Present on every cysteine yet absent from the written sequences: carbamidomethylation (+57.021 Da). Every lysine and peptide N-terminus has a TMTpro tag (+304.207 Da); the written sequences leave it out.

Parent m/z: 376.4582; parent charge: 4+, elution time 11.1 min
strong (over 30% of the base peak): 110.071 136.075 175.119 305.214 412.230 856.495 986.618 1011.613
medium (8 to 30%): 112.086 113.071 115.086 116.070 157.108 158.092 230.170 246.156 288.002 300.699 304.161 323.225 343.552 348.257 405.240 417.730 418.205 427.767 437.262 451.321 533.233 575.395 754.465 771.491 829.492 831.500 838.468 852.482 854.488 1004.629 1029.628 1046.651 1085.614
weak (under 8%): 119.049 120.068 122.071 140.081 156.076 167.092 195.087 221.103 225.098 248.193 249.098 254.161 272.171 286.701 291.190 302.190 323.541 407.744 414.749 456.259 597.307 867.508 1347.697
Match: RRPGQADNER, confident, 99%
PTMs: only the fixed ones
Molecular formula: C54[13C]7H104N22[15N]2O20
Calculated monoisotopic mass: 1501.8034 Da
Backbone bonds with an ion: 5 of 9
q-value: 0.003
Precursor neutral mass: 1501.804 Da
Fragment ions:
y1: 175.119
whole tag: 305.214
y1-17: 158.092
imm R-17: 112.086
y3: 418.205
b4-17: 754.465
y4: 533.233
b2-17^2: 300.699
b4: 771.491
b7: 1085.614
y1-18: 157.108
y2: 304.161

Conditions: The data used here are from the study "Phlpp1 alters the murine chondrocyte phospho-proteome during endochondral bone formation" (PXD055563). Source species: Mus musculus. Experimental condition: material: chondrocytes; extract: total protein (unenriched); fraction: 03. Enzyme used for proteolysis: trypsin. Acquisition instrument: Orbitrap Fusion Lumos.